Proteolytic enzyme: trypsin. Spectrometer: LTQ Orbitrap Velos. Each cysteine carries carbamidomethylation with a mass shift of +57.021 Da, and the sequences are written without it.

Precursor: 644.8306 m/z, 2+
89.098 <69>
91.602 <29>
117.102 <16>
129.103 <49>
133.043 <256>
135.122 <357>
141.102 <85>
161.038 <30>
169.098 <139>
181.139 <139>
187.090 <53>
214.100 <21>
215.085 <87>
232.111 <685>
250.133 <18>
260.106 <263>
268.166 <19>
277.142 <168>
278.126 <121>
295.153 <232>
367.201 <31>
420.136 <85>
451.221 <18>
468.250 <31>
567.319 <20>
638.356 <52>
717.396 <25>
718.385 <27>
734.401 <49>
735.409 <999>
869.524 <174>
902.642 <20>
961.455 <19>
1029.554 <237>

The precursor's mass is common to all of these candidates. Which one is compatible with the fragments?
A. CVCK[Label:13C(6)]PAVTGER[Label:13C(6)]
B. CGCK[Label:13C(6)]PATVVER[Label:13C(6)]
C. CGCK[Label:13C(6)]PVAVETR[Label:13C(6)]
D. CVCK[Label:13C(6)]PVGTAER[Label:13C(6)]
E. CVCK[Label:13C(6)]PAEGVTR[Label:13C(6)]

The answer is A. Matched ions (b and y): 10 for A, 1 for B, 1 for C, 7 for D and 8 for E.

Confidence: 0.99
Peak assignments: a1 (133.043); internal PA-CO (141.102); internal PA (169.098); y1 (181.139); a2 (232.111); b2 (260.106); internal PAV (268.166); internal CK[Label:13C(6)] (295.153); y3 (367.201); b3 (420.136); y4-NH3 (451.221); y4 (468.250); y5 (567.319); y6 (638.356); y7-H2O (717.396); y7-NH3 (718.385); y7 (735.409); y8 (869.524); y9 (1029.554)